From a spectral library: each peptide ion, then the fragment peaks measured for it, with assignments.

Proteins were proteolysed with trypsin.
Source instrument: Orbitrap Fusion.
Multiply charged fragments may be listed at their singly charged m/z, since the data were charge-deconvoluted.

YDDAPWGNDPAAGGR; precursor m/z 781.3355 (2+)
mz 528.29 | rel 1.00 | ion y6
mz 136.08 | rel 0.70 | ion Imm-Y
mz 1097.50 | rel 0.60
mz 394.12 | rel 0.42 | ion b3
mz 814.38 | rel 0.38 | ion y9
mz 210.03 | rel 0.32
mz 178.05 | rel 0.30
mz 1000.46 | rel 0.20 | ion y10
mz 256.14 | rel 0.13 | ion PW-CO internal
mz 1097.51 | rel 0.12 | ion y11
mz 160.04 | rel 0.11
mz 279.10 | rel 0.11 | ion b2
mz 284.14 | rel 0.10 | ion PW internal
mz 129.10 | rel 0.07
mz 289.16 | rel 0.07 | ion y3
mz 125.07 | rel 0.07
mz 302.10 | rel 0.06 | ion DDA internal
mz 570.23 | rel 0.05
mz 757.35 | rel 0.05 | ion y8
mz 500.73 | rel 0.05 | ion y10++
mz 176.02 | rel 0.04
mz 746.32 | rel 0.04
mz 233.09 | rel 0.04
mz 268.43 | rel 0.04
mz 550.25 | rel 0.04
mz 533.29 | rel 0.04
mz 250.08 | rel 0.04
mz 215.14 | rel 0.04
mz 735.11 | rel 0.04
mz 560.28 | rel 0.04
mz 100.59 | rel 0.04
mz 340.07 | rel 0.04
Confidence in the match: very strong, 99%